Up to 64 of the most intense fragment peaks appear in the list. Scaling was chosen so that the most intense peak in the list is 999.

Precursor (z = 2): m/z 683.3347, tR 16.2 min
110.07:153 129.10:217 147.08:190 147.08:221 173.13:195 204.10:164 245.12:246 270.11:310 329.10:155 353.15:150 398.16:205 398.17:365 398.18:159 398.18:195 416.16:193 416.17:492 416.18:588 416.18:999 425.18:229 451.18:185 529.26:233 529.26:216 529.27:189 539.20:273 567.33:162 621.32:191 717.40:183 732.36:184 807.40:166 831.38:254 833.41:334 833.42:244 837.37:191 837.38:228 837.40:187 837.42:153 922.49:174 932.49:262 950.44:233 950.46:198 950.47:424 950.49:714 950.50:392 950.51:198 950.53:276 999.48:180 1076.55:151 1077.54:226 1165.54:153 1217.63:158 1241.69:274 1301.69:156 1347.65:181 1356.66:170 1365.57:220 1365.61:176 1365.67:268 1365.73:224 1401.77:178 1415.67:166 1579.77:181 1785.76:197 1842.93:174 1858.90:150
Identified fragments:
* 950.49 = b8
* 416.18 = y4
* 398.17 = y4-H2O
* 529.26 = y5
* 173.13 = a2
* 147.08 = y1
* 837.40 = b7
* 922.49 = a8
* 204.10 = y2
* 1165.54 = y10
Peptide candidates:
1. SLEKSYELPDGQ	good
Modified residues: none; Theoretical neutral mass: 1364.6460 Da; Precursor mass error: +6.5 ppm; Intensity explained: 19%; Bonds covered: 5 of 11; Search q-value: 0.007; Precursor neutral mass: 1364.655 Da; Stretches of unproven order: S1-L2, E3-E7, P9-D10

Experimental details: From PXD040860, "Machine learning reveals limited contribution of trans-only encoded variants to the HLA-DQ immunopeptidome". In terms of species, the sample is from Homo sapiens. Sample details: run type: fraction series; strain: IHW09100; material: HLA-homozygous B lymphoblastoid cells; medium: RPMI with 15% fetal bovine serum and sodium pyruvate; extract: HLA-DQ-bound peptides (SPVL3 antibody affinity eluate); fraction: RP-HPLC fraction 18. No digest: the peptides were measured without adding a protease. The instrument in this experiment was TripleTOF 5600.